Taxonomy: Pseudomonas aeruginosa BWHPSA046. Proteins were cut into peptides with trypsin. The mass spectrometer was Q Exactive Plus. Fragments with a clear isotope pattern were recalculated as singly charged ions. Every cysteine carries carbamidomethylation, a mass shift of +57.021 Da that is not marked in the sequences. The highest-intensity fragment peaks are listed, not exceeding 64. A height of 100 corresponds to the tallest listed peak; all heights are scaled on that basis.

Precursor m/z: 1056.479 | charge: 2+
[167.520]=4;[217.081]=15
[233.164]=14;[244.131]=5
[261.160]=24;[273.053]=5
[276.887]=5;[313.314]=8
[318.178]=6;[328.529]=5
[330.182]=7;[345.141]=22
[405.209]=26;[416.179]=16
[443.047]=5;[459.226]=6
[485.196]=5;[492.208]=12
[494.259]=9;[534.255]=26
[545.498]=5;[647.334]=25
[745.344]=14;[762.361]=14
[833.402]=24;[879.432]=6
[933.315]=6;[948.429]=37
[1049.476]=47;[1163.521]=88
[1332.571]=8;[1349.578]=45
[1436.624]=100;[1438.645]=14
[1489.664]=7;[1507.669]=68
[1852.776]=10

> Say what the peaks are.
217.081 int(SE)
233.164 a2
244.131 y2-NH3
261.160 b2
318.178 y3
330.182 b3-H2O
345.141 int(SEQ)
405.209 y4
416.179 int(SEQA)
459.226 b4-H2O
492.208 int(FSEQ)
534.255 y5
647.334 y6
762.361 y7
833.402 y8
948.429 y9
1049.476 y10
1163.521 y11
1436.624 y13
1489.664 y14-H2O
1507.669 y14

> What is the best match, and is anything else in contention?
{"IFSEQASWNTDADIESGNK": 0.99}

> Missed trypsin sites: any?
No, none.

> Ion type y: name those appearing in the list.
y3, y4, y5, y6, y7, y8, y9, y10, y11, y13 and y14.

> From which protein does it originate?
Glutamine synthetase (glnA, Q9HU65), residues 152 to 170.